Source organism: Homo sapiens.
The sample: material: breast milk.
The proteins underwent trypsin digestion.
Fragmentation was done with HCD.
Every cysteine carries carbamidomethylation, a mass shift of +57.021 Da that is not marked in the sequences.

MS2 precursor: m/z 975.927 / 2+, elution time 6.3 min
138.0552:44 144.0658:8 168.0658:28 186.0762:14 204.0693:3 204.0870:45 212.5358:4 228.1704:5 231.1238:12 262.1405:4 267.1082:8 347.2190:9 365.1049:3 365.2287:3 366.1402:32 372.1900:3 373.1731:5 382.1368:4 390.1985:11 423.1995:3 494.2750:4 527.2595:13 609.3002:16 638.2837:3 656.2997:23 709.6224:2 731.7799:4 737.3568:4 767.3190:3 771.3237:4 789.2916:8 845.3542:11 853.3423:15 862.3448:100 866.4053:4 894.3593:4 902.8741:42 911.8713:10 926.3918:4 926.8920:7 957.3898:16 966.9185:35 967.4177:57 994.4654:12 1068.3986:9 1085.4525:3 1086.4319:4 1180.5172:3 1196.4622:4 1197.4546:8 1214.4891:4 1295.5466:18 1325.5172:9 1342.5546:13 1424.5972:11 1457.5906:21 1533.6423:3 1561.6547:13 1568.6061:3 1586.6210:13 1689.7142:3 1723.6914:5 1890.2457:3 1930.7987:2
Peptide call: VKHEDQQ[Deamidated]QGEDEHQDK [moderate, 75%]; alternatively VKHEDQQQ[Deamidated]GEDEHQDK [very weak, 20%]
Positional isomers that this scan does not fully resolve.
Measured neutral mass: 1949.839 Da
Fragment annotation (best match):
138.0552 44 ?
144.0658 8 ?
168.0658 28 ?
186.0762 14 ?
204.0693 3 ?
204.0870 45 ?
212.5358 4 ?
228.1704 5 b2
231.1238 12 ?
262.1405 4 y2
267.1082 8 int. HE
347.2190 9 b3-H2O
365.1049 3 ?
365.2287 3 b3
366.1402 32 ?
372.1900 3 y3-H2O
373.1731 5 y3-NH3
382.1368 4 int. HED
390.1985 11 y3
423.1995 3 ?
494.2750 4 b4
527.2595 13 y4
609.3002 16 b5
638.2837 3 y5-H2O
656.2997 23 y5
709.6224 2 ?
731.7799 4 ?
737.3568 4 b6
767.3190 3 ?
771.3237 4 y6
789.2916 8 ?
845.3542 11 b14++
853.3423 15 y14-H2O++
862.3448 100 y14++
866.4053 4 b7
894.3593 4 b15-NH3++
902.8741 42 b15++
911.8713 10 ?
926.3918 4 y15++
926.8920 7 y15++ isotope
957.3898 16 y8
966.9185 35 precursor-H2O++
967.4177 57 precursor-NH3++
994.4654 12 b8
1068.3986 9 ?
1085.4525 3 y9
1086.4319 4 ?
1180.5172 3 b10
1196.4622 4 ?
1197.4546 8 y10-NH3
1214.4891 4 y10
1295.5466 18 b11
1325.5172 9 y11-NH3
1342.5546 13 y11
1424.5972 11 b12
1457.5906 21 y12
1533.6423 3 ?
1561.6547 13 b13
1568.6061 3 y13-H2O
1586.6210 13 y13
1689.7142 3 b14
1723.6914 5 y14
1890.2457 3 ?
1930.7987 2 ?